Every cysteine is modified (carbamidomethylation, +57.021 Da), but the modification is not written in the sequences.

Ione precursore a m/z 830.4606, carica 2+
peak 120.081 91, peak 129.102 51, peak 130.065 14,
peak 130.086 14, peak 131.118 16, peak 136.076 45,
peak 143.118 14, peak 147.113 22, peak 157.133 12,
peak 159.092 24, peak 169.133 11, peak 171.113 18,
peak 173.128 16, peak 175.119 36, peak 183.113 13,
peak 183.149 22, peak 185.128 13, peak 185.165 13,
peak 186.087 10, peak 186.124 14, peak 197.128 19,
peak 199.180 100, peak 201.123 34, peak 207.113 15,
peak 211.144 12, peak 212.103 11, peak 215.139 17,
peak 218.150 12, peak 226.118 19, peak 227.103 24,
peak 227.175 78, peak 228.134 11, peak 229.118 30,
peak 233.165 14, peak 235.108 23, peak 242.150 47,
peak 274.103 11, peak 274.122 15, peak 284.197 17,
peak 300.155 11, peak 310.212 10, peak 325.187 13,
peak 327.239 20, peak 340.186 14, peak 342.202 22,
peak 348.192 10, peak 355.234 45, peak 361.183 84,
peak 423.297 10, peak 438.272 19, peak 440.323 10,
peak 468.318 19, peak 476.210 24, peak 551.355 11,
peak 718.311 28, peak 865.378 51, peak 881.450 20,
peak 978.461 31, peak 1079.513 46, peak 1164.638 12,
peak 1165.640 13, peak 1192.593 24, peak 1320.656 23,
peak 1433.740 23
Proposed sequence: IILGALTLFNQN[Deamidated]GER, secure, 99%
Modified residues: deamidation on N12 | Molecular formula: C74H122N20O23 | Error: +4.5 ppm | Explained intensity: 55% | Cleavages seen: 10 of 14 | Protein's organism: Aliivibrio salmonicida | Observed mass: 1658.907 Da | Order not shown by the fragments: G4-A5, N10-Q11, G13-E14
Ions assigned:
y1	175.12
y3	361.18
y4	476.21
y6	718.31
y7	865.38
y8	978.46
y9	1079.51
y10	1192.59
y12	1320.66
y13	1433.74
b2	227.18
b5	468.32
a2	199.18
a5	440.32
int(LG-CO)	143.12
int(AL-CO)	157.13
int(LG)	171.11
int(AL)	185.13
int(LT-H2O)	197.13
int(LT)	215.14
int(LGA)	242.15
int(ILG)	284.20
int(ILGA)	355.23
imm. F	120.08

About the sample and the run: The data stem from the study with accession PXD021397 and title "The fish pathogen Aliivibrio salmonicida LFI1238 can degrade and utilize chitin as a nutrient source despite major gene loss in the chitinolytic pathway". Sampled organism(s): Aliivibrio salmonicida LFI1238. Sample details: strain: LFI1238; medium: minimal medium with 1% beta-chitin as sole carbon source; time: mid-exponential phase. Enzymatic digestion was performed using trypsin. Fragmentation by HCD; spectra measured on Q Exactive.